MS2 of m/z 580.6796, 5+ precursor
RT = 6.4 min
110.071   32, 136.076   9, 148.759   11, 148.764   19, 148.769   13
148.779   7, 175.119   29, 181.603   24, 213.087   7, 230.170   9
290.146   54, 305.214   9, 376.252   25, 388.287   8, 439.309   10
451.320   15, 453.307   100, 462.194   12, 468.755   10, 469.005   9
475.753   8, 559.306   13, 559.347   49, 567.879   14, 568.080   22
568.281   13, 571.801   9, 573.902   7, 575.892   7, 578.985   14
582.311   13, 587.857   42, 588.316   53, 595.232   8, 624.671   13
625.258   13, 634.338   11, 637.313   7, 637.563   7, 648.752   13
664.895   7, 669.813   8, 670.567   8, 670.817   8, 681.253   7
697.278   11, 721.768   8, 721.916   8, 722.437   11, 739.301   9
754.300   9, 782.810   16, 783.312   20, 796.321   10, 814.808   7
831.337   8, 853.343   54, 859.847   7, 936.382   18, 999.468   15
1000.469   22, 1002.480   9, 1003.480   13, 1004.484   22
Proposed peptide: unknown
Measured neutral mass: 2898.362 Da

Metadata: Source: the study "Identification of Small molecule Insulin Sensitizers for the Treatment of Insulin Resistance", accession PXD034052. In terms of species, the sample is from Mus musculus. Conditions of this sample: multiplex: pooled TMTpro-16plex channels of mixed experimental conditions. Peptides were generated by digestion with trypsin. MS/MS on Orbitrap Eclipse, fragmentation by HCD.